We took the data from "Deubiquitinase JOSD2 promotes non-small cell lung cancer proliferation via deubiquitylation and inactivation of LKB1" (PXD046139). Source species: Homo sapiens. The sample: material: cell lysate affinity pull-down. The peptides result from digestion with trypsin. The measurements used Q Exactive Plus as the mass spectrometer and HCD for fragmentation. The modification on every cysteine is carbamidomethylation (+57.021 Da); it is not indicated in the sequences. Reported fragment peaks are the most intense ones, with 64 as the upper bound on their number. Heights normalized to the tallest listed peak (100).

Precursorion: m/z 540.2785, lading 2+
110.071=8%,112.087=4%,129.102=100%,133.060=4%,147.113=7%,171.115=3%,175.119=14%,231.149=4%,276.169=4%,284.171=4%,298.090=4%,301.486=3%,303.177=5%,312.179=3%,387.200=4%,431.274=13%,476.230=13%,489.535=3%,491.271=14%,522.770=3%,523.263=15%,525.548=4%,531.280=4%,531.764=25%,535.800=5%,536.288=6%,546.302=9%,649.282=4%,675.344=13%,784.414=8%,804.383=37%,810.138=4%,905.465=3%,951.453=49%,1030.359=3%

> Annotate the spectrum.
112.087 imm. R-NH3; 175.119 y1+; 276.169 b2+; 303.177 y2+; 387.200 b3-H2O+; 431.274 y3+; 476.230 y7++; 531.764 parent-NH3++; 546.302 y4+; 649.282 b5+; 675.344 y5+; 804.383 y6+; 951.453 y7+

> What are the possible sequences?
KFEEDKQR
P(correct): 99%

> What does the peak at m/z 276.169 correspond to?
m/z 276.169, ion b2+, the first 2 residues (KF), charge 1+.

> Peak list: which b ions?
b2 and b5.